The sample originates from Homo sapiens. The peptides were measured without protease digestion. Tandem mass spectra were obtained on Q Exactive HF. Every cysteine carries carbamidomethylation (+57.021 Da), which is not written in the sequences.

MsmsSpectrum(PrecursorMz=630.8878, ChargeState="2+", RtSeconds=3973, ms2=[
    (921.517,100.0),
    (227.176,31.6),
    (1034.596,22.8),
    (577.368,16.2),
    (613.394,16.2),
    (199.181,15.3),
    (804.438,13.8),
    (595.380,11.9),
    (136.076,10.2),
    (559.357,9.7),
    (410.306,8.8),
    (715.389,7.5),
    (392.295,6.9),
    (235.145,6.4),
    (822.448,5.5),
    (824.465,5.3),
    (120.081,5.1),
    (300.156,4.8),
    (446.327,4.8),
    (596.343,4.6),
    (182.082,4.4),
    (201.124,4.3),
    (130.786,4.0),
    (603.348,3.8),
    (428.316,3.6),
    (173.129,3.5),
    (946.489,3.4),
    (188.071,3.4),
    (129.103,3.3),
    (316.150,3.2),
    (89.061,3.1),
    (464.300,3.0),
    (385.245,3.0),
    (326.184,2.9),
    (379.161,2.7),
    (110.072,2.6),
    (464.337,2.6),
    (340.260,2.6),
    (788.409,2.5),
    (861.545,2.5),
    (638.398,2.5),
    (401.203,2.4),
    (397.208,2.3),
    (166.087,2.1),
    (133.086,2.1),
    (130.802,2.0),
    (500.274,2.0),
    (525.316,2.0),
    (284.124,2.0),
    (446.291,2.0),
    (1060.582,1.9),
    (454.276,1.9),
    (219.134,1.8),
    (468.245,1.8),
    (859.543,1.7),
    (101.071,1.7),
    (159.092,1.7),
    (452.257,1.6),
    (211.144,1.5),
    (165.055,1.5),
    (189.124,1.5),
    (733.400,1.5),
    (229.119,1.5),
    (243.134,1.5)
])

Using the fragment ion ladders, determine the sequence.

The precursor sits at m/z 630.8878 with charge 2+, so the neutral mass is 1259.761 Da.

Beginning at water plus a proton (19.018), read the y ions from the C-terminus:
y2 189.124: +170.106 = possibly A + V, or G + L/I
y3 326.184: +137.060 = H
y4 454.276: +128.092 = K
y5 525.316: +71.040 = A
y6 638.398: +113.082 = L/I
y? 824.465: +186.067 = possibly W, or A + D, or E + G
y? 921.517: +97.052 = P
y? 1034.596: +113.079 = L/I
Taking the last y ion from MH+ leaves 226.17 = possibly L/I + L/I

b series, reading in from the N-terminus, initial value a proton (1.007):
b2 227.176: +226.169 = possibly L/I + L/I
b3 340.260: +113.084 = L/I

Reading, N- to C-terminus: <gap 226.169>LP<gap 186.067>LAKH<gap 170.106> (unresolved stretches are given as masses). I and L are not distinguished.

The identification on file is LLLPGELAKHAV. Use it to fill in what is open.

- LL: calculated 226.168, observed 226.169
- GE: calculated 186.064, observed 186.067
- AV: calculated 170.106, observed 170.106
Whole peptide: calculated 1259.760 Da, measured 1259.761.

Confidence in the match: 0.99
Labelled peaks: 110.072 is imm. H; 189.124 is y2+; 199.181 is a2+; 211.144 is int(LP); 227.176 is b2+; 243.134 is int(EL); 284.124 is int(PGE); 300.156 is int(GEL); 326.184 is y3+; 340.260 is b3+; 397.208 is int(LPGE); 452.257 is y9-H2O++; 454.276 is y4+; 468.245 is int(PGELA); 525.316 is y5+; 596.343 is int(PGELAK); 638.398 is y6+; 824.465 is y8+; 921.517 is y9+; 1034.596 is y10+